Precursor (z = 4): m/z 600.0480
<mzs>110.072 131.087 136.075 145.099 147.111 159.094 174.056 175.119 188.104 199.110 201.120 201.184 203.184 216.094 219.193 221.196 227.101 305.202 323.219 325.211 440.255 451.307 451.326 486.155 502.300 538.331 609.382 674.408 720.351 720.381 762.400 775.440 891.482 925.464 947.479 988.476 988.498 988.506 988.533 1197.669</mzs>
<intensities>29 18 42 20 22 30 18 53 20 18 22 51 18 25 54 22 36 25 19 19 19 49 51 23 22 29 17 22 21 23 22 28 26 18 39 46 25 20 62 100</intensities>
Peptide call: (ac)-MNTDITASTK(itraq8)PEYPVIDR - 90%
Mods: acetylation on the N-terminus and an iTRAQ 8-plex tag on K10; Formula: C97[13C]7H169N26[15N]O35S; Precursor error: -23.8 ppm; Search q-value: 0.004; Precursor neutral mass: 2396.163 Da; Order taken from the database: N2-K10, Y13-P14, V15-D17
Peak assignments: 136.075: Imm-Y; 174.056: b1; 175.119: y1; 486.155: b4-18; 502.300: y4; 762.400: y6; 891.482: y7; 988.506: y8

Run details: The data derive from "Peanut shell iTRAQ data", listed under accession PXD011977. Sample: Arachis hypogaea. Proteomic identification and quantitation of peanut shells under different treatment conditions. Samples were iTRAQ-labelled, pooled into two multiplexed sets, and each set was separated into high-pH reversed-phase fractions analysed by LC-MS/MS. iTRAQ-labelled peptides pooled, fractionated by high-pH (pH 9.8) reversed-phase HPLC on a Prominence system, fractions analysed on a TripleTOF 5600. Recorded for this sample: run type: fraction series; material: shell; extract: high-pH reversed-phase peptide fraction; itraq channels: mixed treatment conditions. The proteins had been digested by trypsin. Recorded on TripleTOF 5600.